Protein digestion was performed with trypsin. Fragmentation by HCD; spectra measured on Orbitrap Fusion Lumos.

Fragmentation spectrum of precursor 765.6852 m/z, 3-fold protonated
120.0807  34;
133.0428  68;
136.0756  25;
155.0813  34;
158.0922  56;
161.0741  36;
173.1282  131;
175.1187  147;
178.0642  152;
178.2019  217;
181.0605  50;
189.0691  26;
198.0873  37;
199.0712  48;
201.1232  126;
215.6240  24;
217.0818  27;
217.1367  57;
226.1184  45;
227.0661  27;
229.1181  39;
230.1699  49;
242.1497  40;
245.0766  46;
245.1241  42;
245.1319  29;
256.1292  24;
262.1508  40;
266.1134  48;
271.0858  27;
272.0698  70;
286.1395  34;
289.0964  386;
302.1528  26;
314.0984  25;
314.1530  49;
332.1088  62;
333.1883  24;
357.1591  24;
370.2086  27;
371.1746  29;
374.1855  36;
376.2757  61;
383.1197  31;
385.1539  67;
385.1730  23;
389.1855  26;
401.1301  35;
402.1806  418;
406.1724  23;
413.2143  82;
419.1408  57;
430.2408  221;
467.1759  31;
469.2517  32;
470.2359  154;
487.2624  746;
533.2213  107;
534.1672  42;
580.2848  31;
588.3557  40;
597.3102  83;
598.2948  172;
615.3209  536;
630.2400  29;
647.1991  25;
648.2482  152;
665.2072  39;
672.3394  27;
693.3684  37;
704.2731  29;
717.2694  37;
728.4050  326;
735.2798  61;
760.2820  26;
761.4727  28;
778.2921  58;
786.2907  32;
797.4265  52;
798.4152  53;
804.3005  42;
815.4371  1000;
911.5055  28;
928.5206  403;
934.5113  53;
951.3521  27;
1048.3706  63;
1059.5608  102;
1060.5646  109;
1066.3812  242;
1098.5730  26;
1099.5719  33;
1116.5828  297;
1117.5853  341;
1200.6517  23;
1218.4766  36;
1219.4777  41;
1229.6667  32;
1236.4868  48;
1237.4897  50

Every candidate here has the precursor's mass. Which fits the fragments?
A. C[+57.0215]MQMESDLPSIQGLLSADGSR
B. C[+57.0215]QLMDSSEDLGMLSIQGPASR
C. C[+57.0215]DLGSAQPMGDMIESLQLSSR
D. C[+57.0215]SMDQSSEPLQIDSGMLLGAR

B (C[+57.0215]QLMDSSEDLGMLSIQGPASR).

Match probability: 0.99
Fragment assignments: 815.4371 (y8), 487.2624 (y5), 615.3209 (y6), 402.1806 (b3), 928.5206 (y9), 289.0964 (b2), 1117.5853 (y11 isotope), 728.4050 (y7), 1116.5828 (y11), 1066.3812 (b9), 430.2408 (y4), 598.2948 (y6-NH3), 470.2359 (y5-NH3), 648.2482 (b5), 175.1187 (y1), 173.1282 (LS-CO internal), 201.1232 (LS internal), 1060.5646 (y10 isotope), 533.2213 (b4), 1059.5608 (y10), 597.3102 (y6-H2O), 413.2143 (y4-NH3), 272.0698 (b2-NH3), 133.0428 (a1), 385.1539 (b3-NH3), 1048.3706 (b9-H2O), 332.1088 (SED internal), 735.2798 (b6), 419.1408 (DSSE internal), 217.1367 (LM-CO internal), 158.0922 (y1-NH3), 798.4152 (y8-NH3), 797.4265 (y8-H2O), 1237.4897 (b11 isotope), 199.0712 (SE-H2O internal), 1236.4868 (b11), 245.0766 (ED internal), 226.1184 (GPA internal), 245.1241 (y2-NH3), 804.3005 (b7-H2O), 1219.4777 (b11-H2O isotope), 242.1497 (QL internal), 262.1508 (y2), 229.1181 (DL internal), 717.2694 (b6-H2O), 161.0741 (GM-CO internal), 374.1855 (a3), 1218.4766 (b11-H2O), 155.0813 (GP internal), 286.1395 (DLG internal), 1099.5719 (y11-H2O isotope), 1229.6667 (y12), 469.2517 (y5-H2O), 245.1319 (LM internal), 630.2400 (b5-H2O), 217.0818 (SE internal), 951.3521 (b8), 271.0858 (b2-H2O), 227.0661 (ED-H2O internal), 302.1528 (LGM internal), 189.0691 (GM internal), 389.1855 (GMLS internal), 1098.5730 (y11-H2O), 314.0984 (SED-H2O internal), 333.1883 (y3), 256.1292 (PAS internal), 215.6240 (y4^2)